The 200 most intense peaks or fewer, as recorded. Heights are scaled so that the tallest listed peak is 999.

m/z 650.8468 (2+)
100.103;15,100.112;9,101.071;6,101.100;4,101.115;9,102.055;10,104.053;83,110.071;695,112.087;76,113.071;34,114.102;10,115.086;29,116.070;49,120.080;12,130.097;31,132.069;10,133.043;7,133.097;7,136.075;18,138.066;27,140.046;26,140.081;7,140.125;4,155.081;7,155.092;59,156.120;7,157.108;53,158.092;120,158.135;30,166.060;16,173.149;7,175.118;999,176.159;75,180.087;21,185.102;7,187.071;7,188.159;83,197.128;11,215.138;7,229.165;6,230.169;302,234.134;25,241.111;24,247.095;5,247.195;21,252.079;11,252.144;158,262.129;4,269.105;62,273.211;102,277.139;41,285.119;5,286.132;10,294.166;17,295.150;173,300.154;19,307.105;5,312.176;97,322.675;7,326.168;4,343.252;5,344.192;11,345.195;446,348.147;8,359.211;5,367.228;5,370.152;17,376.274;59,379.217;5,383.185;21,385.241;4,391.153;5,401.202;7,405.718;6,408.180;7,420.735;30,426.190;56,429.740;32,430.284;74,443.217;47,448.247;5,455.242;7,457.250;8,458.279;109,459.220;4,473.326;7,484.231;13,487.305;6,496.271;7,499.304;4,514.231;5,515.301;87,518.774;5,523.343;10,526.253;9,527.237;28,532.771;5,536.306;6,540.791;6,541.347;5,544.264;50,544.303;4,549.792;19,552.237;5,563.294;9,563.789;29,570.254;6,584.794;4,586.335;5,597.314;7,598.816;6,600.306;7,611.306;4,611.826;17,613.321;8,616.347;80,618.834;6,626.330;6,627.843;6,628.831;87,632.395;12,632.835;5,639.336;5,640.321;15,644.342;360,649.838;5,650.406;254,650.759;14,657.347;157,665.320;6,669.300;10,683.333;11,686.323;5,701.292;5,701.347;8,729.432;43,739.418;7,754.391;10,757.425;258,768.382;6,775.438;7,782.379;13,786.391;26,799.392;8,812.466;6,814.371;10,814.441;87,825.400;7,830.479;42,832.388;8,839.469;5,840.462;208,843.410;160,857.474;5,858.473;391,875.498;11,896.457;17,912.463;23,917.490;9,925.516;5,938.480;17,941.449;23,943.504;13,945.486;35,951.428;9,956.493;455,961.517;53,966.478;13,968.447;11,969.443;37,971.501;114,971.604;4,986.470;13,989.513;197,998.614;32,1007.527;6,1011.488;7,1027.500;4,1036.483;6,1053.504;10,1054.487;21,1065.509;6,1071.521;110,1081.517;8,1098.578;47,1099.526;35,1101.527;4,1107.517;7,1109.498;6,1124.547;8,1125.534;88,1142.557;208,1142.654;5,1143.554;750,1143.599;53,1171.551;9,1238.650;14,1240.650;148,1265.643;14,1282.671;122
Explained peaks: 175.118 y1, 312.176 y2, 443.217 y3, 544.264 y4, 657.347 y5, 786.391 y6, 843.410 y7, 956.493 y8, 345.195 b1, 458.279 b2, 515.301 b3, 644.342 b4, 757.425 b5, 858.473 b6, 989.513 b7, 563.789 b8^2+, 157.108 y1-18, 158.092 y1-17, 294.166 y2-18, 295.150 y2-17, 426.190 y3-17, 526.253 y4-18, 527.237 y4-17, 639.336 y5-18, 640.321 y5-17, 768.382 y6-18, 825.400 y7-18, 938.480 y8-18, 626.330 b4-18, 739.418 b5-18, 840.462 b6-18, 971.501 b7-18, 430.284 a2, 487.305 a3, 616.347 a4, 729.432 a5, 830.479 a6, 961.517 a7, 187.071 internal GE, 197.128 internal LT-18, 215.138 internal LT, 241.111 internal MH-28, 269.105 internal MH, 300.154 internal LGE, 370.152 internal TMH, 401.202 internal GELT, 102.055 immonium E, 104.053 immonium M, 110.071 immonium H, 112.087 immonium R-17, 230.169 tag ion
Putative IDs: {"(+229.16)-DLGELTMHR": "99%"}
Molecular formula: C52[13C]4H94N15[15N]O17S
Precursor mass error: -1.4 ppm
Explained intensity: 61%
Backbone bonds with an ion: 8 of 8
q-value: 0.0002
Neutral mass: 1299.679 Da
Stretches of unproven order: none

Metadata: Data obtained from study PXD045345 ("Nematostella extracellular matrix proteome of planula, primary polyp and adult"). Sample species: Nematostella vectensis. Experimental condition: material: decellularized mesoglea (extracellular matrix). The proteins underwent trypsin digestion. MS/MS acquired on Q Exactive.